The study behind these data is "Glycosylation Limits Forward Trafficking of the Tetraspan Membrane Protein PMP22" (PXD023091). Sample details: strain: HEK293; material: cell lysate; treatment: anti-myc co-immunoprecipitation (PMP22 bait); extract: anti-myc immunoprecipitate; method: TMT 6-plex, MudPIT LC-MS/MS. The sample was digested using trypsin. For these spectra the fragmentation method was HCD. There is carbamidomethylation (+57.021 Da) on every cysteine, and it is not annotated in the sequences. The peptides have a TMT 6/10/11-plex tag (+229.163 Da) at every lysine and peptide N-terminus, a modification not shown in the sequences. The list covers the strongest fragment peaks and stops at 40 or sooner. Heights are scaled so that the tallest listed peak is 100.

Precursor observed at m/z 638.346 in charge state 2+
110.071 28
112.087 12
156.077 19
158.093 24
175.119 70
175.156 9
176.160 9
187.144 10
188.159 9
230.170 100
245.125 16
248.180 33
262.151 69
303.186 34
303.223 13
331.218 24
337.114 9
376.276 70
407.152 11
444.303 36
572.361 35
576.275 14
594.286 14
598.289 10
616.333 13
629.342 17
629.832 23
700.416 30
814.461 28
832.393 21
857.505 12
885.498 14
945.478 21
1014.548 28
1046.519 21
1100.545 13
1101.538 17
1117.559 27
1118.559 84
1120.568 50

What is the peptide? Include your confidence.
{"TLQQNAESR": "99%"}

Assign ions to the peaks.
y1 175.119 | y2 262.151 | y5 576.275 | y7 832.393 | y8 945.478 | b1 331.218 | b2 444.303 | b3 572.361 | b4 700.416 | b5 814.461 | b6 885.498 | b7 1014.548 | y1-NH3 158.093 | y2-NH3 245.125 | a1 303.223 | a6 857.505 | precursor-H2O 2+ 629.342 | precursor-NH3 2+ 629.832 | immonium R-NH3 112.087 | tag ion 230.170

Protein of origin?
BAG family molecular chaperone regulator 2 (BAG2, O95816), residues 201 to 209.

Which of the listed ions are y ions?
y1, y2, y5, y7 and y8.

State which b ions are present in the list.
b1, b2, b3, b4, b5, b6 and b7.

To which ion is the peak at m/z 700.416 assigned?
mz=700.416; ion=b4; description=the first 4 residues (TLQQ), charge 1+